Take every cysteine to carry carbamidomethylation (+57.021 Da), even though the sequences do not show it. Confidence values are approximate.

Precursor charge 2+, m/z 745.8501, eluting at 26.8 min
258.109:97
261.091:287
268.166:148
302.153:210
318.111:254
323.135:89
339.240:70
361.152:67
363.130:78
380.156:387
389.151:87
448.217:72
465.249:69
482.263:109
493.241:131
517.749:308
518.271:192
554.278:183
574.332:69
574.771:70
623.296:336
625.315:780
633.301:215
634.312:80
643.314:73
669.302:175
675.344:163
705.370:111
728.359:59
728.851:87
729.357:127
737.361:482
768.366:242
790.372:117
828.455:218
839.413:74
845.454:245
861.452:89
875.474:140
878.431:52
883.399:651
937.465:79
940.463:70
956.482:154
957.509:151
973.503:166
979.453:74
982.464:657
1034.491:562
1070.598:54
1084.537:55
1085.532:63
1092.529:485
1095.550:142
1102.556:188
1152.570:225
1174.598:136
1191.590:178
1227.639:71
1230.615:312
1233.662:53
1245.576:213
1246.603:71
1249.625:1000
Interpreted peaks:
ion	m/z
y4	518.271
y5	633.301
y7	845.454
y8	973.503
y9	1102.556
y11	1230.615
b2	261.091
b3	318.111
b4	389.151
y6-NH3	729.357
y8-NH3	956.482
y9-H2O	1084.537
y9-NH3	1085.532
a4	361.152
Suggested sequence: MEGAEQVLDNWAK (99%)
Mods: none
Molecular formula: C64H99N17O22S
Mass error: -1.0 ppm
Cleavages seen: 7 of 12
Measured neutral mass: 1489.686 Da
Stretches of unproven order: M1-E2, V7-L8, N10-K13

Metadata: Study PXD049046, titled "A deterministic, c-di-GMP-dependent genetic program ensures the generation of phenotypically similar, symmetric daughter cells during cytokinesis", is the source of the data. Sample origin: Myxococcus xanthus. Conditions of this sample: material: cells; treatment: biotin 100 µM and cephalexin 35 µg/ml; time: 4 h; medium: 1% CTT liquid medium; extract: streptavidin enrichment of biotinylated proteins, on-bead tryptic digest. Protease for the digest: trypsin. Run on Orbitrap Exploris 480, fragmented with HCD.